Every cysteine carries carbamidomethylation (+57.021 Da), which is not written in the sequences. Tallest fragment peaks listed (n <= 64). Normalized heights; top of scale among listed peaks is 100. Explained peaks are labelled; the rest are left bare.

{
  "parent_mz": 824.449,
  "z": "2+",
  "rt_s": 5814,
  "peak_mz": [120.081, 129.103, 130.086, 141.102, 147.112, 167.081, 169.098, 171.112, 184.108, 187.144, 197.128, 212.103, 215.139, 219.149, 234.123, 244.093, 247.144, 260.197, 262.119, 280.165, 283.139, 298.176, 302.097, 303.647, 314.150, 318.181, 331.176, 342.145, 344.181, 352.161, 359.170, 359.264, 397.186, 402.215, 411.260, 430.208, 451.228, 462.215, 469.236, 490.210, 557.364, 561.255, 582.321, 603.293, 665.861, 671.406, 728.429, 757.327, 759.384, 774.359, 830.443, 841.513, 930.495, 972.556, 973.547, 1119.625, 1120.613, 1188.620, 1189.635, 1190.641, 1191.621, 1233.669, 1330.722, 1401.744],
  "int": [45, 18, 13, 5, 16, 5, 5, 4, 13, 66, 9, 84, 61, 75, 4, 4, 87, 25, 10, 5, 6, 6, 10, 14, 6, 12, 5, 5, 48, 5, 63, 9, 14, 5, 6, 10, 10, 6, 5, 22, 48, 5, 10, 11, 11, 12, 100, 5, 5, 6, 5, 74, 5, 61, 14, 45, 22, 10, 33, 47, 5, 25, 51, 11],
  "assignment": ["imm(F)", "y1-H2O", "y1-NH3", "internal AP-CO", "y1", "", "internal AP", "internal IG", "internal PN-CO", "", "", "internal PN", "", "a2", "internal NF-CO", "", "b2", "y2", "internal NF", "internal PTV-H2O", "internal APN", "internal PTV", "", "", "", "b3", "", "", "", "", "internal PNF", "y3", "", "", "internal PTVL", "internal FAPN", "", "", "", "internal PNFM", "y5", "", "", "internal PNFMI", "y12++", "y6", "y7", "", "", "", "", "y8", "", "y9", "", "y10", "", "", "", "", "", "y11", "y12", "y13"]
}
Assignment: VFAPNFMIGNPTVLK (99%)
Modifications: none; Elemental formula: C78H122N18O19S; Theoretical neutral mass: 1646.8854 Da; Share of listed intensity explained: 69%; Cleavages seen: 12 of 14; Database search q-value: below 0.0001; Source protein: NAD-dependent succinate-semialdehyde dehydrogenase (IGS65_007430, A0AAX1K196); Protein positions: 141-155; Protein's organism: Streptococcus mutans; Neutral mass: 1646.883 Da; Order not fixed by the main ion series: V1-F2, P11-T12

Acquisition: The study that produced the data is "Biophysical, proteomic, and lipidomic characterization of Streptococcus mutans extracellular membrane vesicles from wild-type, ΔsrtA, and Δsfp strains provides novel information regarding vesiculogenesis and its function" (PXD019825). Organism(s): Streptococcus mutans serotype C. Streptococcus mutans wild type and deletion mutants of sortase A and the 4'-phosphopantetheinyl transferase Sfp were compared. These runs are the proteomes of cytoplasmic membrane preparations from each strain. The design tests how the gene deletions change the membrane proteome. Recorded for this sample: material: cytoplasmic membrane; medium: Terleckyj defined medium; genotype: sfp deletion. Protease for the digest: trypsin. Acquisition was done on Q Exactive HF.